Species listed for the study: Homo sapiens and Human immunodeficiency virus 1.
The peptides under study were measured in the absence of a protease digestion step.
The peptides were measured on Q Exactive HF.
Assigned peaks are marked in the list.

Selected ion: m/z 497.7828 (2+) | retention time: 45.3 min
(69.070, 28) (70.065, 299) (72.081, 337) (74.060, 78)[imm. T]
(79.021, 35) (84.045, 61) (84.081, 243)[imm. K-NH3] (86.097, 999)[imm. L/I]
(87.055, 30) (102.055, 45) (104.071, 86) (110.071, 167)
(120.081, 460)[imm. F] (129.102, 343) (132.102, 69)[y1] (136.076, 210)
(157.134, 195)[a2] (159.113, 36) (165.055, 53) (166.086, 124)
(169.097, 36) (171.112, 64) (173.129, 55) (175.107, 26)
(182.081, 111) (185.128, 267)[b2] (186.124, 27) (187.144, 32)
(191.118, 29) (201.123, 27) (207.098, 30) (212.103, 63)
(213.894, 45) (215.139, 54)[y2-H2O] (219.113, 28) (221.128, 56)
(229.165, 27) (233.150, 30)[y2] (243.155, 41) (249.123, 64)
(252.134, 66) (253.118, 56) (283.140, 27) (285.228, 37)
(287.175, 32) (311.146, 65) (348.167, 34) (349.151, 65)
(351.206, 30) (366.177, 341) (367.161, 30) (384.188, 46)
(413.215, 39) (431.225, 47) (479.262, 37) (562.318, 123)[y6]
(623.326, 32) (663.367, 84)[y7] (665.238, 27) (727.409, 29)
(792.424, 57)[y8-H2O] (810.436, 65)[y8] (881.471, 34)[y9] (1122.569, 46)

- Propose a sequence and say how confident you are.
  IAFTGSGKTL - high, 99%

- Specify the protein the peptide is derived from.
  Probable ATP-dependent RNA helicase DDX41 (DDX41, Q9UJV9, Homo sapiens), residues 224 to 233.

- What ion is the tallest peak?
  At m/z 86.097 the ion is imm. L/I, which denotes the immonium ion of leucine or isoleucine.